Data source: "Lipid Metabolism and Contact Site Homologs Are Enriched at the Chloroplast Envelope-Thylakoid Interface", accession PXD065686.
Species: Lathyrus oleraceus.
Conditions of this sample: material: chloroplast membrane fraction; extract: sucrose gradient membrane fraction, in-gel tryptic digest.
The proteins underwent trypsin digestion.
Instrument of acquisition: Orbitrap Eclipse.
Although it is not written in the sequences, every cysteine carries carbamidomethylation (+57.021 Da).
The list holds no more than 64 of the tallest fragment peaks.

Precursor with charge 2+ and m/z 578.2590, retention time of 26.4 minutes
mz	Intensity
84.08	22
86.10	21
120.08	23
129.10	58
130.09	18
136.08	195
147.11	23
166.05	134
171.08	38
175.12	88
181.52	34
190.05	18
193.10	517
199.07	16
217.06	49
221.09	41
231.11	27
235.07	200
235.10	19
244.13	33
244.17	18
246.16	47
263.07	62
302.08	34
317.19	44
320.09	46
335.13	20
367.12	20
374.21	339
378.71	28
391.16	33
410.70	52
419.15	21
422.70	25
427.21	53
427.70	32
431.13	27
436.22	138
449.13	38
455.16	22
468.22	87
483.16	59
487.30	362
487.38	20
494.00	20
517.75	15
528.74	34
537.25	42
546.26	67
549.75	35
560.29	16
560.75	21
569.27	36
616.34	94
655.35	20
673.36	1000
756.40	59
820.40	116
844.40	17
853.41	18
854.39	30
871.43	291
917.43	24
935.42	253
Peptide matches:
- GYN[Deamidated]M[Oxidation]GEIGAAR, probability 0.99
Modified residues: deamidation on N3 and oxidation on M4
Chemical formula: C47H74N14O18S
Calculated monoisotopic mass: 1154.5026 Da
Precursor error: +0.7 ppm
Matched intensity: 80%
Bond coverage: 10 of 10
Measured neutral mass: 1154.503 Da
Peak labels: 673.36 = y7, 193.10 = a2, 487.30 = y5, 374.21 = y4, 871.43 = y9-CH4SO, 935.42 = y9, 235.07 = internal-N[Deamidated]M[Oxidation]-CO, 136.08 = Y immonium, 436.22 = y9-CH4SO++, 820.40 = y8, 616.34 = y6, 175.12 = y1, 468.22 = y9++, 546.26 = precursor-CH4SO++, 263.07 = internal-N[Deamidated]M[Oxidation], 483.16 = b4, 756.40 = y8-CH4SO, 410.70 = y8++, 246.16 = y2, 320.09 = internal-N[Deamidated]M[Oxidation]G, 317.19 = y3, 221.09 = b2, 449.13 = internal-N[Deamidated]M[Oxidation]GE, 549.75 = y10++, 455.16 = a4, 86.10 = L/I immonium, 419.15 = b4-CH4SO, 655.35 = y7-H2O, 517.75 = y10-CH4SO++